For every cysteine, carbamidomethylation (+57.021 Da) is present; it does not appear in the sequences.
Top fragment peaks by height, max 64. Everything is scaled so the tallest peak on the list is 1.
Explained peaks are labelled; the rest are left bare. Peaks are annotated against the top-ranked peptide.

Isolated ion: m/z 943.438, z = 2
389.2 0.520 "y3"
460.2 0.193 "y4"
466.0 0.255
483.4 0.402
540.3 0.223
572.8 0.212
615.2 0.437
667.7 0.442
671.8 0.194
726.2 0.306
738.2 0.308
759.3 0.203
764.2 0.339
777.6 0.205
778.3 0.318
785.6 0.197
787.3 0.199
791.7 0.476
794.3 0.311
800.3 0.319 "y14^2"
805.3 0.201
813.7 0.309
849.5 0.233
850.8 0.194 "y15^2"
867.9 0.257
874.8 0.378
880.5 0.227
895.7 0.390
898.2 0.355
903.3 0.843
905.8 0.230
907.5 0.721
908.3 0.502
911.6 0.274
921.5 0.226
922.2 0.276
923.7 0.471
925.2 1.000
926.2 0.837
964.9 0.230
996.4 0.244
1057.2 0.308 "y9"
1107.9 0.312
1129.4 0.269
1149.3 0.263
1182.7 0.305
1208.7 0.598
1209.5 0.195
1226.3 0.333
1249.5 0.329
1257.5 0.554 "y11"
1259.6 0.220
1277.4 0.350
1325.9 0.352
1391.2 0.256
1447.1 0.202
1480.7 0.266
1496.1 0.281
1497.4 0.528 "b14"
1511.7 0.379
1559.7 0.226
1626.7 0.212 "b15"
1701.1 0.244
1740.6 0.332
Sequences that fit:
1. NATNVEEAFM[Oxidation]TMAAEIK - about even, 45%
2. NATNVEEAFMTM[Oxidation]AAEIK - about even, 45%
The peaks do not settle the modification site.

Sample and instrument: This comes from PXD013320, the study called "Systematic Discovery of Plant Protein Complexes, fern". Organism of origin: Ceratopteris richardii. Recorded for this sample: run type: fraction series; material: frond extract; extract: native extract, size exclusion chromatography. Protein digestion was performed with trypsin. The spectra were recorded on Orbitrap Fusion. MS2 resolution: low (0.5 m/z tolerance).